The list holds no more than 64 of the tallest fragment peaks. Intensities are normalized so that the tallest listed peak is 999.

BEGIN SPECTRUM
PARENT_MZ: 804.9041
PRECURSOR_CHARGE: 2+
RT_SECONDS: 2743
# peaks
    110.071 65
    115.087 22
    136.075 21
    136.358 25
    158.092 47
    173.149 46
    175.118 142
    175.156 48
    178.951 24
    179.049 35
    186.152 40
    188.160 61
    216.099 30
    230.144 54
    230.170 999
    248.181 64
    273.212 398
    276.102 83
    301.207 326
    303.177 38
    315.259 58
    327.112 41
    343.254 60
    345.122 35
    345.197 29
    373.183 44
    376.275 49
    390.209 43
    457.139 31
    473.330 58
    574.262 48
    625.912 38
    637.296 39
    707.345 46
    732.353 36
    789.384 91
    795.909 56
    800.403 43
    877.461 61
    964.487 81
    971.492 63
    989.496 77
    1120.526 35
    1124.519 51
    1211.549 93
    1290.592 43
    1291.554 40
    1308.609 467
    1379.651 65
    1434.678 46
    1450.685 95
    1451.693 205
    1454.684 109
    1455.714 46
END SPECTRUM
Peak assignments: {"175.118": "y1", "303.177": "y3", "390.209": "y4", "707.345": "y7", "877.461": "y9", "964.487": "y10", "1124.519": "y11", "1211.549": "y12", "1308.609": "y13", "301.207": "b1", "732.353": "b5", "789.384": "b6", "989.496": "b8", "1120.526": "b9", "1434.678": "b13", "158.092": "y1-NH3", "373.183": "y4-NH3", "1290.592": "y13-H2O", "1291.554": "y13-NH3", "971.492": "b8-H2O", "273.212": "a1", "795.909": "precursor-H2O^2", "216.099": "internal-SGA", "327.112": "internal-PSC(+57.02)-H2O", "345.122": "internal-PSC(+57.02)", "230.170": "intact tag"}
Best hit: (+229.16)-APSC(+57.02)SGLSMVSGAR
Confidence: 99%
Close rivals: none in contention
PTMs: a TMT 6/10/11-plex tag on the N-terminus and carbamidomethylation on C4
Molecular formula: C62[13C]4H114N19[15N]O22S2
Matched intensity: 69%
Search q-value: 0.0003
Taxon: Mus musculus
Measured neutral mass: 1607.794 Da
Order taken from the database: G12-A13

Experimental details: The study's record names Homo sapiens and Mus musculus. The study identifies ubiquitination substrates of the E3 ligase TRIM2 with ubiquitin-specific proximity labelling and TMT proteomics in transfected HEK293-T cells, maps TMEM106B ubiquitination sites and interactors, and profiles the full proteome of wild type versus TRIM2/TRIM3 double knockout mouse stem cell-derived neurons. Experimental condition: method: TMT isobaric labelling, high pH reversed-phase fractionation, nanoLC-MS/MS DDA; fraction: fraction 11. Protease used: trypsin. The technique used to fragment the peptides was HCD.